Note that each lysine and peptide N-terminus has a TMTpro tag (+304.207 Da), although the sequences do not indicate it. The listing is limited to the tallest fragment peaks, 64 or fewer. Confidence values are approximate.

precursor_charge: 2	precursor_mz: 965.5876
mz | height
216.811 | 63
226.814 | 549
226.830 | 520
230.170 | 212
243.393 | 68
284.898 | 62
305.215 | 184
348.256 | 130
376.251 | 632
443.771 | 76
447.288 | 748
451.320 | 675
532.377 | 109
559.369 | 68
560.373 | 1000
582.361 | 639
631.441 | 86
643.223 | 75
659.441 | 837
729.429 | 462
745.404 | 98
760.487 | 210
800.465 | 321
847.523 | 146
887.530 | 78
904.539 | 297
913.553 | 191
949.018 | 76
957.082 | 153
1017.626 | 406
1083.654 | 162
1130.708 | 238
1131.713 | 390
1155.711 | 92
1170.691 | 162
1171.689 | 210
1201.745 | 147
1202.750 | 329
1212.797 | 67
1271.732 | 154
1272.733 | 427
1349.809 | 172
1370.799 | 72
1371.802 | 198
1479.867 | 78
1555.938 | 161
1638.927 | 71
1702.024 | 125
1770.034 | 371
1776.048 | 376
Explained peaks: 451.320 y1 +K | 582.361 y2 +M | 729.429 y3 +F | 800.465 y4 +A | 913.553 y5 +L | 1083.654 y7 +GL | 1170.691 y8 +S | 1271.732 y9 +T | 1370.799 y10 +V | 376.251 b1 +A | 447.288 b2 +A | 560.373 b3 +L | 659.441 b4 +V | 760.487 b5 +T | 847.523 b6 +S | 904.539 b7 +G | 1017.626 b8 +L | 1130.708 b9 +L | 1201.745 b10 +A | 1479.867 b12 +FM | 348.256 a1 | 532.377 a3 | 957.082 precursor-NH3^2+ | 305.215 intact tag | 1171.689 y8 iso1
Call: AALVTSGLLAFMK, probability 99%
Mods: only the fixed ones
Elemental formula: C77[13C]14H154N16[15N]4O22S
Precursor mass error: -0.6 ppm
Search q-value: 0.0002
Protein's organism: Bdellovibrio bacteriovorus
Precursor neutral mass: 1929.161 Da

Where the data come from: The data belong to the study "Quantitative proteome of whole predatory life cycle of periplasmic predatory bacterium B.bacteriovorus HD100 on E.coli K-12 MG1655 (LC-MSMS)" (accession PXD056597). The sample is from Bdellovibrio bacteriovorus HD100. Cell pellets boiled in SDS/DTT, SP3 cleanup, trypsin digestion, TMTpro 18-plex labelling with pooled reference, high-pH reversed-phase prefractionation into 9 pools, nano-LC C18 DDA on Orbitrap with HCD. Recorded for this sample: strain: HD100 and K-12 MG1655; material: cell pellet; genotype: wild type; medium: Ca/HEPES buffer. Digestion enzyme: trypsin. Mass spectrometer used: Orbitrap Fusion Lumos.